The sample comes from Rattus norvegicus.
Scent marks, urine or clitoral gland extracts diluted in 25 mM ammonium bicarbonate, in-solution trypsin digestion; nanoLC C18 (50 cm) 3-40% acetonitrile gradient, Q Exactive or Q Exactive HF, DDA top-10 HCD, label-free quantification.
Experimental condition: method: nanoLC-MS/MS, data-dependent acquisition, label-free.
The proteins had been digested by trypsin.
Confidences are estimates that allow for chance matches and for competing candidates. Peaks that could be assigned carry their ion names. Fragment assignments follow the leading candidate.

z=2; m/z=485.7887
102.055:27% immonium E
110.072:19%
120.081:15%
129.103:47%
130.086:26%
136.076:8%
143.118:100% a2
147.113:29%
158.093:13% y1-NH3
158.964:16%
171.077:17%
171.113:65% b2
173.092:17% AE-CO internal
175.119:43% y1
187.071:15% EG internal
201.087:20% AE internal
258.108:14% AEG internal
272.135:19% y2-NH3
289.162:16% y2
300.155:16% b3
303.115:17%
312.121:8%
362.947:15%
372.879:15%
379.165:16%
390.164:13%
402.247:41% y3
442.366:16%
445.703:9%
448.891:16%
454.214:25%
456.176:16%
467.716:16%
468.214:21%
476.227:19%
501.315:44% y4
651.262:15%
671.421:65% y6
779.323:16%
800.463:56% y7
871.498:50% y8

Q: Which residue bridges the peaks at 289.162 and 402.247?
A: Gap 113.085: leucine or isoleucine (L/I), residue mass 113.084.

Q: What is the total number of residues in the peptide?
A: Residue count: 9.

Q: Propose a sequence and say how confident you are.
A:
1. VAEGLVLNR	99%

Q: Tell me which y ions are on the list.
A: y1, y2, y3, y4, y6, y7 and y8.